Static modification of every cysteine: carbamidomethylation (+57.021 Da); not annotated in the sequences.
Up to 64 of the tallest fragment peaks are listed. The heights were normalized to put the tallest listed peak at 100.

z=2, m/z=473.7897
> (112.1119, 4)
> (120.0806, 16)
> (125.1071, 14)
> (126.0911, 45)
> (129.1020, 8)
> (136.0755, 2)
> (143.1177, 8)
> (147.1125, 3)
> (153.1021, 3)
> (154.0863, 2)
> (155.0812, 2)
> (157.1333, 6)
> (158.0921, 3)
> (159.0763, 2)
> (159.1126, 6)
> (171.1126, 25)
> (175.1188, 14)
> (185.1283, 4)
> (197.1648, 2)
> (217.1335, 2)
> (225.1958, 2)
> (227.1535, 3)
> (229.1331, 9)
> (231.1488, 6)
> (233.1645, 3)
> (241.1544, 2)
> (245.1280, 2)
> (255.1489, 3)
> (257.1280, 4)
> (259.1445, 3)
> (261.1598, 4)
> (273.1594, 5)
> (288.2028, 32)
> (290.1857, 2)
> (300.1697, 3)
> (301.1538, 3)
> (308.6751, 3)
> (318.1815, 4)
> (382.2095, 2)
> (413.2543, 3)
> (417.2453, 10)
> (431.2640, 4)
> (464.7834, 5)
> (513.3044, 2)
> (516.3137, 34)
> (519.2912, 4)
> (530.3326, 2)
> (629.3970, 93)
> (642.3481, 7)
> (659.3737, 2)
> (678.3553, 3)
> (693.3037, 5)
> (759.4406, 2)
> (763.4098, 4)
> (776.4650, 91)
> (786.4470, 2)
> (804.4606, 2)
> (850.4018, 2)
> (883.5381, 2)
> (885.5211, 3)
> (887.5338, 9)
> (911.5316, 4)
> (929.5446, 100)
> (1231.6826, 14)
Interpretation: (ac)-KFLVELR (high)
Monoisotopic mass: 945.5648 Da
Peak labels:
immonium F	120.0806
a1	143.1177
y1-17	158.0921
b1	171.1126
y1	175.1188
internal-FL-28	233.1645
internal-FL	261.1598
y2	288.2028
a2	290.1857
b2-18	300.1697
b2-17	301.1538
b2	318.1815
b3-18	413.2543
y3	417.2453
b3	431.2640
precursor-18^2	464.7834
b4-17	513.3044
y4	516.3137
b4	530.3326
y5	629.3970
b5-17	642.3481
b5	659.3737
y6-17	759.4406
y6	776.4650

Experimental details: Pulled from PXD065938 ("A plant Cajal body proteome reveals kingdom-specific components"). Sample organism: Nicotiana benthamiana. Conditions of this sample: material: leaf nuclear fractions and isolated Cajal bodies; extract: fluorescence-activated sorted nuclei and particles, crosslink reversed; method: label-free, Orbitrap Exploris 480, top20 HCD; pooled peak list. The digest was prepared with trypsin. Fragment peaks have been charge-reduced to 1+ wherever their charge could be determined.